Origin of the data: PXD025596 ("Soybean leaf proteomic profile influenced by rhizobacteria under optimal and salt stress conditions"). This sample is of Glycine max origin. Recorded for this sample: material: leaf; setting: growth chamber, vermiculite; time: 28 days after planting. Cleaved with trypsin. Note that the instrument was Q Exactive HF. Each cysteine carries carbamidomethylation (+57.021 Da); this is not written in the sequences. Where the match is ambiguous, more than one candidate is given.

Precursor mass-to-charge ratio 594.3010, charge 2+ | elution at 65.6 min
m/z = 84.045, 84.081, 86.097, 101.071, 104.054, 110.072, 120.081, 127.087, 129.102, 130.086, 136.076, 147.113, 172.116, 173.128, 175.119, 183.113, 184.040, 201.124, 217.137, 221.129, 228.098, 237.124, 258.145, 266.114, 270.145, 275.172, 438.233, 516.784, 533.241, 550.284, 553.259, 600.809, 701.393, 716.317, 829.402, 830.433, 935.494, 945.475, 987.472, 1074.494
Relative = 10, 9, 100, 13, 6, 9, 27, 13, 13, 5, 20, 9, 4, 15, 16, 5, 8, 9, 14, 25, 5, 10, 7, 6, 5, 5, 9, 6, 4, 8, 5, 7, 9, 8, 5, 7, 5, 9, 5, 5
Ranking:
  ISSALYDYQK [0.99]
Modified residues: none; Formula: C54H82N12O18; Calculated mass: 1186.5870 Da; Error: +0.4 ppm; Explained intensity: 57%; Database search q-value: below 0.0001; Observed mass: 1186.587 Da
Assignments: y1 = 147.113, y2 = 275.172, y3 = 438.233, y4 = 553.259, y5 = 716.317, y6 = 829.402, y8 = 987.472, y9 = 1074.494, b2 = 201.124, y1-H2O = 129.102, y1-NH3 = 130.086, y2-NH3 = 258.145, b2-H2O = 183.113, b3-H2O = 270.145, a2 = 173.128, imm(Q-NH3) = 84.045, imm(K-NH3) = 84.081, imm(L/I) = 86.097, imm(Q) = 101.071, imm(Y) = 136.076